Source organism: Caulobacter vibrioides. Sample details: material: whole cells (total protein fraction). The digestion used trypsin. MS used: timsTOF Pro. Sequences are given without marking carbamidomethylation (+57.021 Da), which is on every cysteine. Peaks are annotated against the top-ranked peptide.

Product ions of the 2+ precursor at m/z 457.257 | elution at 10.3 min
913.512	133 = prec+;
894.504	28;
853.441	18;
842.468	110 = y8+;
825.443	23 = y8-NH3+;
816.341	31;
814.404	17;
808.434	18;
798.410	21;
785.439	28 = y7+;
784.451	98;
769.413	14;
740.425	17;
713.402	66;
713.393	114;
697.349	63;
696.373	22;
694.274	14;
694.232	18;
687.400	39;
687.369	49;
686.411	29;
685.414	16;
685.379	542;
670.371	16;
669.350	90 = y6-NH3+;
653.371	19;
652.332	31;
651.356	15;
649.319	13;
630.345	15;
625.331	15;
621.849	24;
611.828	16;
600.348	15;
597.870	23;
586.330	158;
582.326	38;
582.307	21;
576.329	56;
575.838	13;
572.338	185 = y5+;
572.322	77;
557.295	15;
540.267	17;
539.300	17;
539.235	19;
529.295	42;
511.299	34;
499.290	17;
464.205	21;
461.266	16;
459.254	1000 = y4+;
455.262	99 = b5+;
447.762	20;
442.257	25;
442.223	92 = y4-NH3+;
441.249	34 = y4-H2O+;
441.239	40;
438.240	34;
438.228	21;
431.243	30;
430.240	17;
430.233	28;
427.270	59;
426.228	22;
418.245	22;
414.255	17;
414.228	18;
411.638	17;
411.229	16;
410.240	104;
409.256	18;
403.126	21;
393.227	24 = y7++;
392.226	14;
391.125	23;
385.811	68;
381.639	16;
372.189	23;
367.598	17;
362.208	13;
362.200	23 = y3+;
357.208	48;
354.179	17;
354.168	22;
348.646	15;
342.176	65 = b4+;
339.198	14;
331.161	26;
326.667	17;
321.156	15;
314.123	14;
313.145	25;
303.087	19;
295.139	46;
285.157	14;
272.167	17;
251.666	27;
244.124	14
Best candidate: AGVNIPTNK (confidence 0.99)
Molecular formula: C39H68N12O13; Matched intensity: 38%; Taxon: Caulobacter vibrioides; Observed mass: 912.499 Da; Peptide ends: one end was not made by the enzyme